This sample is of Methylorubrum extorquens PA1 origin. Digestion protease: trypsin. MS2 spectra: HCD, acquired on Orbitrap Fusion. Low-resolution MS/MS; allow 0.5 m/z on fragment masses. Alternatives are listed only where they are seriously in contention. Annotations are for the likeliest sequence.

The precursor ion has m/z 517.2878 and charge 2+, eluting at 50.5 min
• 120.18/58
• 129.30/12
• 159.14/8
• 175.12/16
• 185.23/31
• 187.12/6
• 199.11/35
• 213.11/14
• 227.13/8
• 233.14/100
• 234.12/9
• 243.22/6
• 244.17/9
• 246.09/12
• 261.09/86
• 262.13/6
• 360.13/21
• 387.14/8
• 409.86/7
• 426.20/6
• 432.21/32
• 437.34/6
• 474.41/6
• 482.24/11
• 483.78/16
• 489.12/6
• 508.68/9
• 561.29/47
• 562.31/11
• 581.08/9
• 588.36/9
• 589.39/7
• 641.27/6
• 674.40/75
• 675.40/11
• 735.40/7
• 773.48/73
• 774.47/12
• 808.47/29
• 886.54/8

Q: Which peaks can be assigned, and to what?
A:
y1 +R	175.12
y2 +A	246.09
y4 +GE	432.21
y5 +E	561.29
y6 +I	674.40
y7 +V	773.48
y7^2	387.14
y8 +L	886.54
b2 +FL	261.09
b3 +V	360.13
b2-18	243.22
b6-18	641.27
a2	233.14
y5 13C	562.31
y6 13C	675.40
y7 13C	774.47

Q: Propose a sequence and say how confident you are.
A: FLVIEGEAR [confident, 99%]

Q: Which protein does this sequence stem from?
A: Putative NAD(P)H nitroreductase (KEC54_13040, A0AAX3WLK7), residues 58 to 66; it is shared, with other genes numbering 2.